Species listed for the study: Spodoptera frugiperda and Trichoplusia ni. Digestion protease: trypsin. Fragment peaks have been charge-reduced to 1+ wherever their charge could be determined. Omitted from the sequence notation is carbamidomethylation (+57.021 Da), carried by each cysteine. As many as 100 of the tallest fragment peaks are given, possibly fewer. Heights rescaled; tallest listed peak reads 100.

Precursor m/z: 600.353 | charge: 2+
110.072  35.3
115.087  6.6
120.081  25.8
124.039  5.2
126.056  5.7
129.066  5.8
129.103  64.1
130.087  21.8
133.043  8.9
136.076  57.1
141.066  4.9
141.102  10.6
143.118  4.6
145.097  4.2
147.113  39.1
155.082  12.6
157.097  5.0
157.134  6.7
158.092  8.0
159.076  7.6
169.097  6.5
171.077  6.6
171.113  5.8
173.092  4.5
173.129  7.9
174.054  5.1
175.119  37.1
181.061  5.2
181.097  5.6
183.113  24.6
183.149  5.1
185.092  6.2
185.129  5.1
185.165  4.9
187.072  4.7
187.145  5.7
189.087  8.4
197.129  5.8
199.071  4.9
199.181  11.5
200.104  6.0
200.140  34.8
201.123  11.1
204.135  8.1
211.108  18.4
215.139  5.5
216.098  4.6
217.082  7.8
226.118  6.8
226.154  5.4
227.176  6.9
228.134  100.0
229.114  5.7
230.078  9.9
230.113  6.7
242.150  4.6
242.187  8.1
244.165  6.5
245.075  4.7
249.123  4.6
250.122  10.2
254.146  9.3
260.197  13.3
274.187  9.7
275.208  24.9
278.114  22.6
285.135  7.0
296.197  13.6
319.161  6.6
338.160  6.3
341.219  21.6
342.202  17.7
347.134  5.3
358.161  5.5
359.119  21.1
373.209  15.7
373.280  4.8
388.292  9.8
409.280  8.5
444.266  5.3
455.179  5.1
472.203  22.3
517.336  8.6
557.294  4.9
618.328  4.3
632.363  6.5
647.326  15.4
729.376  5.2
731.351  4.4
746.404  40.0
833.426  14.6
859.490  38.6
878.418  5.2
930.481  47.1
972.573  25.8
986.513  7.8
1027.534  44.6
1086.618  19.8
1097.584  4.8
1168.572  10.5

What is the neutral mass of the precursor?
From (m/z − 1.00728) × 2 we get 1198.691 Da.

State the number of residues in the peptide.
The peptide has 10 residues.

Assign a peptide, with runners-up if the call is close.
INLLNDEIKK 99%

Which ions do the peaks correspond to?
147.113 → y1
275.208 → y2
388.292 → y3
517.336 → y4
632.363 → y5
746.404 → y6
859.490 → y7
972.573 → y8
1086.618 → y9
228.134 → b2
341.219 → b3
129.103 → y1-H2O
130.087 → y1-NH3
729.376 → y6-NH3
211.108 → b2-NH3
200.140 → a2
358.161 → internal DEI
359.119 → internal NDE
472.203 → internal LNDE